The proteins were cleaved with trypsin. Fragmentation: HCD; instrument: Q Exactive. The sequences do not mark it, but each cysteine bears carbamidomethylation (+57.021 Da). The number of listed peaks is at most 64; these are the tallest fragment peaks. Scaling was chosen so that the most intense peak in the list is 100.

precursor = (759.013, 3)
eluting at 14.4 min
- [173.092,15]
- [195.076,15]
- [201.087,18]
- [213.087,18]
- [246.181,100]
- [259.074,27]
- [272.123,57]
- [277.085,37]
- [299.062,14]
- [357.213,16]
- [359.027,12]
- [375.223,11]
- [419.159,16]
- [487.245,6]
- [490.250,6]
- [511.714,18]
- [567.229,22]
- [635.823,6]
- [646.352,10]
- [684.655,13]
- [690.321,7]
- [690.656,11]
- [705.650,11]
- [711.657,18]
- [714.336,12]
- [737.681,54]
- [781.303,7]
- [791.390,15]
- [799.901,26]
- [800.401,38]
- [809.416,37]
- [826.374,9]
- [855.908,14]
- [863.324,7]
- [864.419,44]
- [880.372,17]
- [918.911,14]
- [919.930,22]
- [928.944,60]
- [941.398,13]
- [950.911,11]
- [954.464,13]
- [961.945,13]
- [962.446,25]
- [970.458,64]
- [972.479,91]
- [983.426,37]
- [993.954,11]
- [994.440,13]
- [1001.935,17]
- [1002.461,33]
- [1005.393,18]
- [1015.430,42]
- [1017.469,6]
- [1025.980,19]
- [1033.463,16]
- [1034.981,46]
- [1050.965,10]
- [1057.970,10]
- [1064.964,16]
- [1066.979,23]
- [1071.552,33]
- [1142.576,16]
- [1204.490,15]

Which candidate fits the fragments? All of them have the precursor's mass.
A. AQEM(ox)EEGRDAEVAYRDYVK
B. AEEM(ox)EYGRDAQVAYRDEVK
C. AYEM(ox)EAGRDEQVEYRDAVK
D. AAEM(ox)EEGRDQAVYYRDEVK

D fits best. b and y ions matched to peaks: 5 for A, 9 for B, 3 for C and 22 for D.

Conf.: 0.99
Peak assignments: 246.18 [y2] | 375.22 [y3] | 490.25 [y4] | 646.35 [y5] | 809.42 [y6] | 972.48 [y7] | 1071.55 [y8] | 1142.58 [y9] | 635.82 [y10++] | 799.90 [y13++] | 864.42 [y14++] | 928.94 [y15++] | 1002.46 [y16++] | 1066.98 [y17++] | 711.66 [y17+++] | 272.12 [b3] | 419.16 [b4] | 1005.39 [b9] | 567.23 [b10++] | 1204.49 [b11] | 950.91 [b16++] | 1015.43 [b17++] | 1064.96 [b18++] | 357.21 [y3-H2O] | 954.46 [y7-H2O] | 855.91 [y14-NH3++] | 919.93 [y15-H2O++] | 970.46 [y16-CH4SO++] | 993.95 [y16-NH3++] | 1034.98 [y17-CH4SO++] | 1057.97 [y17-H2O++] | 826.37 [b8-CH4SO] | 941.40 [b9-CH4SO] | 737.68 [precursor-CH4SO+++] | 173.09 [internal AE-CO] | 201.09 [internal AE] | 259.07 [internal EM(ox)-H2O] | 277.09 [internal EM(ox)] | 800.40 [y13++ 13C]